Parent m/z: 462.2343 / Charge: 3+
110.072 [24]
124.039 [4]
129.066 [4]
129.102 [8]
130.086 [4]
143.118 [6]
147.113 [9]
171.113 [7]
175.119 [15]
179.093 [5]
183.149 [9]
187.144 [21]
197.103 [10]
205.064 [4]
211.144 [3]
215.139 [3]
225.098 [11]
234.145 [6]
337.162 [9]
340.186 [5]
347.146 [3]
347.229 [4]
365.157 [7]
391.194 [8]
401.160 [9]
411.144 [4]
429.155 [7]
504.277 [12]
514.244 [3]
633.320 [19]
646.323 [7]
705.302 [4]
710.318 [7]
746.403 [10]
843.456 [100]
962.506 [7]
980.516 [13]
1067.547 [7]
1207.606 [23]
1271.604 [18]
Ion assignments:
m/z 175.119: y1+
m/z 391.194: y3+
m/z 504.277: y4+
m/z 633.320: y5+
m/z 746.403: y6+
m/z 843.456: y7+
m/z 980.516: y8+
m/z 1067.547: y9+
m/z 1271.604: y11+
m/z 171.113: b2+
m/z 962.506: y8-H2O+
m/z 1207.606: y11-CH4SO+
m/z 143.118: a2+
m/z 183.149: PI-CO internal
m/z 197.103: SH-CO internal
m/z 205.064: GM(ox) internal
m/z 211.144: PI internal
m/z 225.098: SH internal
m/z 340.186: PIE internal
m/z 429.155: GM(ox)SH internal
m/z 110.072: H immonium
What it could be:
1. LGM(ox)SHPIEISER [0.99]
PTMs: oxidation on M3
Chemical formula: C58H97N17O20S
Calculated monoisotopic mass: 1383.6816 Da
Bond coverage: 10 of 11
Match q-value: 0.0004
Organism: Spodoptera frugiperda
Residues whose order the peaks leave open: S10-E11

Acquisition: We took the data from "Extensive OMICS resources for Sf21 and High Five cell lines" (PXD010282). The study's record names Spodoptera frugiperda and Trichoplusia ni. Experimental condition: strain: Sf21; material: cells; extract: tryptic peptides, high pH reversed-phase prefractionated; method: MaxQuant Andromeda peak list, HCD FTMS. The digestion used trypsin. Fragments with a clear isotope pattern were recalculated as singly charged ions.